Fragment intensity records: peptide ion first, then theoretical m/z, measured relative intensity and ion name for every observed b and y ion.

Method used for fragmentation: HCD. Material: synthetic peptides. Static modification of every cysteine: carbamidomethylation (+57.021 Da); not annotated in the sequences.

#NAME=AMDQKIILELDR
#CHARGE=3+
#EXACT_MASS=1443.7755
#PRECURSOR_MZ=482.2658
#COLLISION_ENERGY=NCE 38
MZ           Intensity %  ion
645.36       100          y(5)
175.12       89           y(1)
532.27       83           y(4)
758.44       83           y(6)
403.23       61           y(3)
871.52       53           y(7)
687.35       32           b(6)
203.08       24           b(2)
290.15       17           y(2)
999.62       14           y(8)
446.17       13           b(4)
574.27       11           b(5)
318.11       8            b(3)
800.43       7            b(7)
500.31       6            y(8)++
621.86       1            y(10)++

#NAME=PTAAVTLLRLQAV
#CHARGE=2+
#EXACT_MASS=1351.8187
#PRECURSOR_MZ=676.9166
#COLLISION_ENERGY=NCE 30
MZ           Intensity %  ion
913.58       100          y(8)
341.18       67           b(4)
1012.65      47           y(9)
1154.73      46           y(11)
270.14       32           b(3)
1083.69      32           y(10)
199.11       30           b(2)
699.45       26           y(6)
812.54       26           y(7)
440.25       25           b(5)
1255.77      20           y(12)
582.86       16           b(11)++
586.37       16           y(5)
618.38       8            b(12)++
541.30       7            b(6)
923.57       7            b(9)
1036.65      6            b(10)
189.12       5            y(2)
462.29       4            b(9)++
118.09       3            y(1)
317.18       3            y(3)
518.83       3            b(10)++
654.38       3            b(7)
1164.71      3            b(11)
767.47       2            b(8)
1235.75      1            b(12)

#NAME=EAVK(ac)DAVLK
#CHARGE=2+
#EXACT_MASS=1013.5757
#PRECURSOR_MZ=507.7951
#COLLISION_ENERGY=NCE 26
MZ           Intensity %  ion
407.76       100          y(7)++
715.43       85           y(6)
545.33       82           y(5)
814.50       33           y(7)
147.11       30           y(1)
260.20       30           y(2)
358.22       29           y(6)++
201.09       19           b(2)
430.30       17           y(4)
359.27       10           y(3)
443.27       10           y(8)++
300.16       3            b(3)
470.26       2            b(4)
755.39       2            b(7)
885.54       2            y(8)
656.33       1            b(6)

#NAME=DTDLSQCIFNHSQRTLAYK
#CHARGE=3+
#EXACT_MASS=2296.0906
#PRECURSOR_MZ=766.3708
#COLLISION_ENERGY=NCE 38
MZ           Intensity %  ion
332.11       100          b(3)
147.11       49           y(1)
217.08       48           b(2)
310.18       44           y(2)
966.54       43           y(8)
1364.71      41           y(11)
1103.60      39           y(9)
1217.64      30           y(10)
381.21       20           y(3)
926.96       18           y(15)++
682.86       16           y(11)++
751.45       16           y(6)
819.41       16           y(13)++
879.50       13           y(7)
552.30       10           y(9)++
739.40       10           y(12)++
595.34       8            y(5)
609.32       8            y(10)++
1637.82      8            y(13)
445.19       7            b(4)
494.30       7            y(4)
883.44       7            y(14)++

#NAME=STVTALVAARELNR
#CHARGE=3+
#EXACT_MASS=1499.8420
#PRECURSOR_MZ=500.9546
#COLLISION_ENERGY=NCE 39
MZ           Intensity %  ion
607.35       100          y(11)++
656.89       47           y(12)++
556.83       44           y(10)++
175.12       24           y(1)
521.31       23           y(9)++
189.09       20           b(2)
464.77       12           y(8)++
415.24       7            y(7)++
402.25       6            y(3)
531.29       5            y(4)
289.16       2            y(2)
379.72       2            y(6)++
707.41       2            y(13)++
829.46       2            y(7)
389.20       1            b(4)
928.53       1            y(8)

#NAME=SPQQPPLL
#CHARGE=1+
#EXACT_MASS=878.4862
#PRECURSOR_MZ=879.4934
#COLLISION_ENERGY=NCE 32
MZ           Intensity %  ion
439.29       100          y(4)
441.21       14           b(4)
342.24       12           y(3)
313.15       5            b(3)
185.09       3            b(2)
538.26       3            b(5)
245.19       1            y(2)
748.40       1            b(7)

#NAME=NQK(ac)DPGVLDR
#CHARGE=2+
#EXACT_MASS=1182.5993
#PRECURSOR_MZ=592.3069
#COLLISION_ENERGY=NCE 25
MZ           Intensity %  ion
656.37       100          y(6)
941.51       56           y(8)
771.40       48           y(7)
243.11       35           b(2)
413.21       27           b(3)
528.24       27           b(4)
403.23       19           y(3)
535.29       14           y(9)++
781.38       10           b(7)
175.12       6            y(1)
290.15       6            y(2)
471.26       5            y(8)++
559.32       4            y(5)
328.69       2            y(6)++
502.30       2            y(4)
894.47       2            b(8)

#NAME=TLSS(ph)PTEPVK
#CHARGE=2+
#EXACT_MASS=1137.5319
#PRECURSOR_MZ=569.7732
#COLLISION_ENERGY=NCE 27
MZ           Intensity %  ion
924.41       100          y(8)
215.14       53           b(2)
343.23       37           y(3)
670.38       36           y(6)
147.11       13           y(1)
519.25       11           y(9)++
462.71       10           y(8)++
837.38       9            y(7)
302.17       5            b(3)
573.32       3            y(5)
472.28       2            y(4)